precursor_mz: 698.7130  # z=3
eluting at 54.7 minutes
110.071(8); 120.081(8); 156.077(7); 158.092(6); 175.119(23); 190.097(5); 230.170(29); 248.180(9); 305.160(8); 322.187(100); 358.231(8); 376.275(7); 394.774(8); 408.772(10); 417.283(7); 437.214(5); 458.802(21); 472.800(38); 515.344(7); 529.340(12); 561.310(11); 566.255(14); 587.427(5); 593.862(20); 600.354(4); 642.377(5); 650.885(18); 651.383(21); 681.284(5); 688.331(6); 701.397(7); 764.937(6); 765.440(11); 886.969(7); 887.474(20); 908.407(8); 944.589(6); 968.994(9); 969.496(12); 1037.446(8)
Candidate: [TMT6plex]-K[TMT6plex]AGTQIENIDEDFR (secure)
Modified residues: a TMT 6/10/11-plex tag on the N-terminus and a TMT 6/10/11-plex tag on K1; Elemental formula: C85[13C]8H150N22[15N]2O30; Error: +0.6 ppm; Bonds covered: 11 of 13; Neutral mass: 2093.117 Da; Residues whose order the peaks leave open: A2-T4
Peaks accounted for: 120.081 (imm F); 158.092 (y1-17); 175.119 (y1); 230.170 (whole tag); 305.160 (y2-17); 322.187 (y2); 408.772 (b4^2); 437.214 (y3); 472.800 (b5^2); 529.340 (b6^2); 566.255 (y4); 587.427 (b1); 593.862 (b7^2); 642.377 (b8-17^2); 650.885 (b8^2); 651.383 (b8^2 isotope); 681.284 (y5); 764.937 (b10^2); 765.440 (b10^2 isotope); 886.969 (b12^2); 908.407 (y7); 944.589 (b5); 1037.446 (y8)

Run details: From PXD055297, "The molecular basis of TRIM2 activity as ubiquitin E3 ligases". Organisms in this study: Homo sapiens and Mus musculus. Sample conditions: method: TMT isobaric labelling, high pH reversed-phase fractionation, nanoLC-MS/MS DDA; fraction: fraction 10. For digestion, trypsin was used. Tandem mass spectra were obtained by HCD.